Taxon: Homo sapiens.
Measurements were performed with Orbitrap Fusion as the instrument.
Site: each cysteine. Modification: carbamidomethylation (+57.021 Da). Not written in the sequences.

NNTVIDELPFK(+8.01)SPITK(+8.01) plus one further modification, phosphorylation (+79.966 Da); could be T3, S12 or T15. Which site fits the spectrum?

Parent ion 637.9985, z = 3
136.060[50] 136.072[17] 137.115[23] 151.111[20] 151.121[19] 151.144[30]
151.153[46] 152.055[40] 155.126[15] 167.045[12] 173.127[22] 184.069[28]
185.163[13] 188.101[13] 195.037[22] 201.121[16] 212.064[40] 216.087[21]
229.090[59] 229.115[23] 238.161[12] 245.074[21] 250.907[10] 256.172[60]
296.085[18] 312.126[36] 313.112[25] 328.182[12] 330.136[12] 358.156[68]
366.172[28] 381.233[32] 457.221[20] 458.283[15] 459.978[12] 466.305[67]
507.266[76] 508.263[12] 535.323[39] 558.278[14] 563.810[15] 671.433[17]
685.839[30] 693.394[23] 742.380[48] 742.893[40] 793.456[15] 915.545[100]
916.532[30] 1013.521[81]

Compatible with y2 at 256.172 and y4 at 466.305: S12. Not compatible: T15. With the modification on S12 there is a fit to y8^2 at 507.266, y12^2 at 742.380 and y8 at 1013.521; with it on T3 there is not. The modification lies on S12, hence NNTVIDELPFK(+8.01)S(+79.97)PITK(+8.01).

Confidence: 99%
Fragment assignments:
* 137.115 = y1-H2O
* 155.126 = y1
* 173.127 = internal TV-CO
* 201.121 = internal TV
* 212.064 = b2-NH3
* 229.090 = b2
* 229.115 = internal ID
* 238.161 = y2-H2O
* 245.074 = internal DE
* 256.172 = y2
* 312.126 = b3-H2O
* 313.112 = b3-NH3
* 328.182 = internal VID
* 330.136 = b3
* 358.156 = internal IDE
* 381.233 = internal PFK(+8.01)
* 457.221 = internal VIDE
* 458.283 = y8-H3PO4^2
* 466.305 = y4
* 507.266 = y8^2
* 535.323 = y5-H3PO4
* 563.810 = y9^2
* 671.433 = y6-H3PO4
* 685.839 = y11^2
* 693.394 = y12-H3PO4^2
* 742.380 = y12^2
* 742.893 = y12^2+i
* 793.456 = y14-H3PO4^2
* 915.545 = y8-H3PO4
* 1013.521 = y8